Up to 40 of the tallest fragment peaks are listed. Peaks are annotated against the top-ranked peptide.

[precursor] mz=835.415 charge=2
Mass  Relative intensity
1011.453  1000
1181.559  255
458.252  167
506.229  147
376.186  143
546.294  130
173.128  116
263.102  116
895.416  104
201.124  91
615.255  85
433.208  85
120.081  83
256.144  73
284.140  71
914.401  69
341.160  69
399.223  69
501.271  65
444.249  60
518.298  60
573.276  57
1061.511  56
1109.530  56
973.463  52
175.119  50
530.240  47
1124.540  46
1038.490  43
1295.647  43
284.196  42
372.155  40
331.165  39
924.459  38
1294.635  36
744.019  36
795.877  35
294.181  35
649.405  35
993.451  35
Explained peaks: y1 at 175.119 | y3 at 458.252 | y4 at 573.276 | y7 at 914.401 | y8 at 1011.453 | y8^2+ at 506.229 | y9 at 1124.540 | y10 at 1181.559 | y11 at 1294.635 | b2 at 263.102 | b3 at 376.186 | b5 at 546.294 | y8-18 at 993.451 | a5 at 518.298 | int. WP-28 at 256.144 | int. WP at 284.140 | int. LIG at 284.196 | int. DLIG at 399.223 | F immonium at 120.081 | y11 13C at 1295.647
Candidate: FDLIGLPPEDDWPR
Match probability: 99%
PTMs: none; Chemical formula: C78H112N18O23; Monoisotopic mass: 1668.8148 Da; Cleavages seen: 9 of 13; Taxon: Homo sapiens; Neutral mass: 1668.815 Da; Order not fixed by the main ion series: F1-D2, P8-D10, W12-P13

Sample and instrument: Material from Homo sapiens was analysed. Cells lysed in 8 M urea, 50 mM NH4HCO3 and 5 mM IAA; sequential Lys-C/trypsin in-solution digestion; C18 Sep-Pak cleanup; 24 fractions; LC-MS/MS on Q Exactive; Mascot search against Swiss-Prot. Sample conditions: run type: fraction series; strain: Hep3B; material: cells; health: hepatocellular carcinoma; method: Q Exactive, data-dependent LC-MS/MS; fraction: fraction 6. Fragmentation was done with HCD.